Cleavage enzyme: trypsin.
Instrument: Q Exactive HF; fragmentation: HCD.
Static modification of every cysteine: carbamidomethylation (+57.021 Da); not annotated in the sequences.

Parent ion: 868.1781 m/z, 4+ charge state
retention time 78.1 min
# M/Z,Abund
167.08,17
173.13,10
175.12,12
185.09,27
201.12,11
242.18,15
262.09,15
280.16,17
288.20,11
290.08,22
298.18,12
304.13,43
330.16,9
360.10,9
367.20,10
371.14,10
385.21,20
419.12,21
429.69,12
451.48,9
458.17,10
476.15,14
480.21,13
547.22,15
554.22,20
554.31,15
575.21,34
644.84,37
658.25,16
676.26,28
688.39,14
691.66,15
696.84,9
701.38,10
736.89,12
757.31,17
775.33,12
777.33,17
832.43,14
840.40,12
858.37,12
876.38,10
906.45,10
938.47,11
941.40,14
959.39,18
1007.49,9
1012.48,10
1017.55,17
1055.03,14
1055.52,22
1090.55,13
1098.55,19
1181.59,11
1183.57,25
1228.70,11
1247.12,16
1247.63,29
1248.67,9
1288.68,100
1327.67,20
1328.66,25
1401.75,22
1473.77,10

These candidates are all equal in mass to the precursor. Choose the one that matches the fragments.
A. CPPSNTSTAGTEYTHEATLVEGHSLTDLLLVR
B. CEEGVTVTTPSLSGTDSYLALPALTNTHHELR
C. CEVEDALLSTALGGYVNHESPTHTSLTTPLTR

Candidate B, CEEGVTVTTPSLSGTDSYLALPALTNTHHELR.

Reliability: 0.99
Assigned peaks: 167.08 int PS-18, 173.13 int VT-28, 175.12 y1, 185.09 int PS, 201.12 int VT, 262.09 a2, 280.16 int PSL-18, 288.20 y2, 290.08 b2, 298.18 int PSL, 385.21 int PSLS, 419.12 b3, 476.15 b4, 547.22 a5, 554.31 y4, 575.21 b5, 644.84 y11(2+), 658.25 b6-18, 676.26 b6, 701.38 y12(2+), 736.89 y13(2+), 757.31 b7-18, 775.33 b7, 858.37 b8-18, 876.38 b8, 906.45 y7, 1007.49 y8, 1055.03 y19(2+), 1055.52 y19(2+) M+1, 1098.55 y20(2+), 1247.12 y23(2+), 1247.63 y23(2+) M+1, 1288.68 y11, 1401.75 y12